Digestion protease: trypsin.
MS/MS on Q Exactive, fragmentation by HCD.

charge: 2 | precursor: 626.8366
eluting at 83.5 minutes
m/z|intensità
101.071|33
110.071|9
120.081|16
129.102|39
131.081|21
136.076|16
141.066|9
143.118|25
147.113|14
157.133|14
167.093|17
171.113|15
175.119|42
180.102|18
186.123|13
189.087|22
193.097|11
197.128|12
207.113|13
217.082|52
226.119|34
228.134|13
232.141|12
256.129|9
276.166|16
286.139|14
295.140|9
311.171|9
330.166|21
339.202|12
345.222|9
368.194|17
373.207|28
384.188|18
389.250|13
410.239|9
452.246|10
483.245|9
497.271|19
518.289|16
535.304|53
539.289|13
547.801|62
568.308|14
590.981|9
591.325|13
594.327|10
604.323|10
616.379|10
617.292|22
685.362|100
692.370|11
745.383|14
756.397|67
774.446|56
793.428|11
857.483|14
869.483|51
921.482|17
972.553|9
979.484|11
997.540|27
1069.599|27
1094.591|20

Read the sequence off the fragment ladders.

Precursor m/z 626.8366 at 2+ works out to 1251.659 Da neutral mass.

y-ion series, C-terminus onward, starting at 19.018 (water plus a proton):
y1 175.119: +156.101 = R
y3 345.222: +170.103 = a gap, perhaps A + V, or G + L/I
y 685.362: +340.140 = an unassigned stretch
y 756.397: +71.035 = A
y 869.483: +113.086 = L/I
y 997.540: +128.057 = Q
y 1094.591: +97.051 = P
How far from the last y ion to MH+? 158.07 = T with the terminal +57.02

Here is the b series, read from the N-terminus and starting from a proton (1.007):
b 256.129: +255.122 = an unassigned stretch
b 384.188: +128.059 = Q
b 497.271: +113.083 = L/I
b 568.308: +71.037 = A
b 979.484: +411.176 = an unassigned stretch
Gap from the last b ion to MH+ - H2O: 255.17 = a gap, perhaps R + V

Given the precursor mass, the b ion at 979.484 and the y ion at 345.222 break bonds that are 71.03 apart: A
Given the precursor mass, the b ion at 979.484 and the y ion at 175.119 break bonds that are 99.07 apart: V

The steps fix [Carbamidomethyl]-TPQLA<gap 340.140>AVR, where a mass stands for residues that they leave open. L is written for L/I.

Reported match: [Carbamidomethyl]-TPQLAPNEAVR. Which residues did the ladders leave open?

340.140 Da is PNE, whose residues add up to 340.138.
Whole peptide: calculated 1251.657 Da, measured 1251.659.

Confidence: high
Peak annotations:
685.362: y6
756.397: y7
547.801: y10^2
869.483: y8
175.119: y1
101.071: imm. Q
997.540: y9
131.081: a1
1094.591: y10
497.271: b4
384.188: b3
568.308: b5
539.289: y10-NH3^2
228.134: a2
339.202: int PQL
979.484: b9
256.129: b2
410.239: int PQLA
345.222: y3